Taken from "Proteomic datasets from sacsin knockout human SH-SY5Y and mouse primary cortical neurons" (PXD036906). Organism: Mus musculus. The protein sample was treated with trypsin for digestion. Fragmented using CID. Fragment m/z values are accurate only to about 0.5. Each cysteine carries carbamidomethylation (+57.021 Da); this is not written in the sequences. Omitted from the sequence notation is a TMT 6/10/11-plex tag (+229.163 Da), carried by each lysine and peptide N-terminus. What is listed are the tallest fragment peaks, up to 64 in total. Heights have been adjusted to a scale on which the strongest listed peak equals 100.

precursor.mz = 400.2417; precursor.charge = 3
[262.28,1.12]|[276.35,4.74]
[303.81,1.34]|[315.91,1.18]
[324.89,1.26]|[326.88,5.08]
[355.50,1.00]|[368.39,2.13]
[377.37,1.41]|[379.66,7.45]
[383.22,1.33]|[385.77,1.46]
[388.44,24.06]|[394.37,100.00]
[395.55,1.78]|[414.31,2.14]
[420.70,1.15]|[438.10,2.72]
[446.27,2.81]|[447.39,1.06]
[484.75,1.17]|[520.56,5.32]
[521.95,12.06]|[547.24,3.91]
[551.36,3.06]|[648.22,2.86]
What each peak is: y(4) (446.27), y(5) (547.24), y(6) (648.22), b(2) (414.31), b(3) (551.36), b(3)(2+) (276.35), b(4)(2+) (326.88), b(5)-H2O(2+) (368.39), parent-H2O(3+) (394.37), y(4)+i (447.39)
Suggested sequence: ALHTTASLR - 90%
Elemental formula: C49[13C]4H92N15[15N]O15
Precursor error: +0.0 ppm
Matched intensity: 66%
Bonds covered: 4 of 8
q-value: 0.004
From protein: OX-2 membrane glycoprotein (Cd200, O54901)
Measured neutral mass: 1197.703 Da
Order taken from the database: A1-L2, A6-R9